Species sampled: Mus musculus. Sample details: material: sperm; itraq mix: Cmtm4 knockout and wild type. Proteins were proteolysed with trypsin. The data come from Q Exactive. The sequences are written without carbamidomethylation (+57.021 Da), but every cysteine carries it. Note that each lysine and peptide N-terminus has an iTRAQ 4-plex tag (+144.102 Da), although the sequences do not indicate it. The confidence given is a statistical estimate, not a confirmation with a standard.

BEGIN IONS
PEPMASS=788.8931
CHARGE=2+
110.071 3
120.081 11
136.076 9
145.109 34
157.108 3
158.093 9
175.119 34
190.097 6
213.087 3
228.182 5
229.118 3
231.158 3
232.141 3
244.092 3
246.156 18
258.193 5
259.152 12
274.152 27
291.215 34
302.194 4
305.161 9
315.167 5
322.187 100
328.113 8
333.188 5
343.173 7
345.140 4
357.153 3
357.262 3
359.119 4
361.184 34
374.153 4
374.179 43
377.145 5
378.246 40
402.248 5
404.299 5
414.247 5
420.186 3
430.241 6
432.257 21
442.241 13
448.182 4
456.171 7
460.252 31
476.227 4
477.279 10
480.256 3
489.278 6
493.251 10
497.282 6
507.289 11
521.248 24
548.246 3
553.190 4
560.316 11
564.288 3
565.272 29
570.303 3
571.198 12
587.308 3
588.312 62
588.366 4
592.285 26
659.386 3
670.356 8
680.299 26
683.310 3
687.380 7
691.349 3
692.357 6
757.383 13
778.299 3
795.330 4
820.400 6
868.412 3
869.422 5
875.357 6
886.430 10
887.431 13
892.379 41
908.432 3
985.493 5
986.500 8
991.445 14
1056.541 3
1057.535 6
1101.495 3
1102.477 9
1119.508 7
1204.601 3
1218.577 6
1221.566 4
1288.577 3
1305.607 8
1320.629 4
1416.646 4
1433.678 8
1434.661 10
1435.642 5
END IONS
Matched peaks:
b2 374.179
y2 378.246
tag ion 145.109
y1 291.215
b4 592.285
b3 521.248
y5 757.383
b1 259.152
y3 507.289
imm(F) 120.081
y7^2+ 493.251
y6 886.430
imm(Y) 136.076
y4 670.356
y3-H2O 489.278
b6 820.400
y7 985.493
b5 691.349
y6-H2O 868.412
a4 564.288
b2-NH3 357.153
y8 1056.541
a1 231.158
Candidate: NDFAVESYESK
Confidence: near certain
Formula: C64[13C]6H105N15[15N]2O24 | Calculated monoisotopic mass: 1575.7660 Da | Precursor error: +3.6 ppm | Share of listed intensity explained: 29% | Source protein: Protein Niban 1 (Niban1, Q3UW53) | Position in protein: 95-105 | Precursor neutral mass: 1575.772 Da | Order not shown by the fragments: none